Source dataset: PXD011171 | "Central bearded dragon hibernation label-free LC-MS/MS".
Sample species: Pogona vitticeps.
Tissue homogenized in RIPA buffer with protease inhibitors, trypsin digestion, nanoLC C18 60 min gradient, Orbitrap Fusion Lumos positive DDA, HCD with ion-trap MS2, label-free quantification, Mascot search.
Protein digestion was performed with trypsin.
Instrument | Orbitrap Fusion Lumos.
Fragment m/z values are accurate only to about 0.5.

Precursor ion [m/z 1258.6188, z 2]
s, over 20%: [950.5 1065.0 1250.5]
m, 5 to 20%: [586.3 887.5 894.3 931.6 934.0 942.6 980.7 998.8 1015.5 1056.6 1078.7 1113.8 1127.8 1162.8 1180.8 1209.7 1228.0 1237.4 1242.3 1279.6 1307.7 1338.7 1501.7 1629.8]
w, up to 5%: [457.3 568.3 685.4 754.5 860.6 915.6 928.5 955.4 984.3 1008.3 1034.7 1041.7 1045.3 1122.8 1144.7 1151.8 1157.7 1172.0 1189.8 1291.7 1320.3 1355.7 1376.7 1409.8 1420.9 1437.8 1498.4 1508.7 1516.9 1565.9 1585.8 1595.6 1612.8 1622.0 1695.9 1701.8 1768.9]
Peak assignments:
- 860.6: y7
- 931.6: y8
- 1078.7: y9
- 1209.7: y10
- 1338.7: y11
- 1501.7: y12
- 1629.8: y13
- 950.5: y15 2+
- 1065.0: y17 2+
- 887.5: b8
- 1015.5: b9
- 1307.7: b11
- 1585.8: b13
- 1612.8: y13-NH3
- 1768.9: y14-NH3
- 1250.5: precursor-NH3 2+
Top hit: SVSDNDIRKYEMFAQTLQQSR
Chance of being right: 0.99
Mods: none | Calculated mass: 2515.2125 Da | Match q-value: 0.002 | Neutral mass: 2515.223 Da